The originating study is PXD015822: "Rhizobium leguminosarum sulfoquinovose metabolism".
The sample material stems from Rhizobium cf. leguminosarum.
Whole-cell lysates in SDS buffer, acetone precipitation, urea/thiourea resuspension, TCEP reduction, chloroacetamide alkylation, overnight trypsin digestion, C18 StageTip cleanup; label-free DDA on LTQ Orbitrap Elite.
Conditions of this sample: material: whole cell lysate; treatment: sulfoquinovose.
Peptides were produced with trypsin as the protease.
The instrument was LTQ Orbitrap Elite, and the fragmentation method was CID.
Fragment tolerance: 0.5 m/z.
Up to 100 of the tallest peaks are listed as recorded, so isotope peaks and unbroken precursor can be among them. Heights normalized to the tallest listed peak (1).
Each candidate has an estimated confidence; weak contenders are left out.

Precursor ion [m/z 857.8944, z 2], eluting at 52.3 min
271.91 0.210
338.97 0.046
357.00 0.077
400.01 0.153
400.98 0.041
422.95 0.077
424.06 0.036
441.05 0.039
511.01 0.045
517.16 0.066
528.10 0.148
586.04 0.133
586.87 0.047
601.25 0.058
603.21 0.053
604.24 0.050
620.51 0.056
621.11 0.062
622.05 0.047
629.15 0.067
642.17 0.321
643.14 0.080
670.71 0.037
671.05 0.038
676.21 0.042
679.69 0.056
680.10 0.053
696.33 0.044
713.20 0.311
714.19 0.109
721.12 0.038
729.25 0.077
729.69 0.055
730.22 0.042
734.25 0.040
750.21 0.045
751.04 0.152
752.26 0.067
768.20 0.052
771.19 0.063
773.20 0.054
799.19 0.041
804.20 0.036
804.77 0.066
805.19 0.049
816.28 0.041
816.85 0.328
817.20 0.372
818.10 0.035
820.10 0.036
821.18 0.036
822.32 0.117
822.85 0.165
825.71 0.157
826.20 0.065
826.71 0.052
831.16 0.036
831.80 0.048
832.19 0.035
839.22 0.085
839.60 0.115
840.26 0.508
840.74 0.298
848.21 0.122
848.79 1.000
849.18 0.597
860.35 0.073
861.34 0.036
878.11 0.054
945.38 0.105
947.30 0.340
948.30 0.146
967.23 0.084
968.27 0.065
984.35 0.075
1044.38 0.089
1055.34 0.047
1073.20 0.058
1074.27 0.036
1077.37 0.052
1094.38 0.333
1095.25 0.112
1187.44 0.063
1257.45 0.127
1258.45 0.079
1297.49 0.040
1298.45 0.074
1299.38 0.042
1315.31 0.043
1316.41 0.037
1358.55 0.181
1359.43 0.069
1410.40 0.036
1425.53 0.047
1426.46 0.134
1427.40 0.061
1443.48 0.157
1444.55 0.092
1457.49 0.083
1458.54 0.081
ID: QEVTYM[Oxidation]SFANQQPR (very high, 99%)
Modifications: oxidation on M6
Calculated mass: 1713.7781 Da
Precursor error: -2.2 ppm
Matched intensity: 52%
Residues the ladder does not order: Q1-E2, P13-R14
What each peak is:
y2: 271.91
b3-H2O: 338.97
b3: 357.00
y3: 400.01
y3+i: 400.98
b4-NH3: 441.05
y4: 528.10
b5-H2O: 603.21
b5: 621.11
y10^2: 629.15
y5: 642.17
y5+i: 643.14
y11^2: 679.69
y6: 713.20
y6+i: 714.19
y12^2: 729.25
b6-H2O: 750.21
b6-NH3: 751.04
b6: 768.20
precursor-H2O^2: 848.79
y7: 860.35
y7+i: 861.34
y8: 947.30
y8+i: 948.30
b8-H2O: 984.35
b9-H2O: 1055.34
y9-NH3: 1077.37
y9: 1094.38
y9+i: 1095.25
b10: 1187.44
y10: 1257.45
y10+i: 1258.45
b11-H2O: 1297.49
b11-NH3: 1298.45
b11-NH3+i: 1299.38
y11: 1358.55
y11+i: 1359.43
b12-H2O: 1425.53
b12-NH3: 1426.46
b12-NH3+i: 1427.40
b12: 1443.48
b12+i: 1444.55
y12: 1457.49
y12+i: 1458.54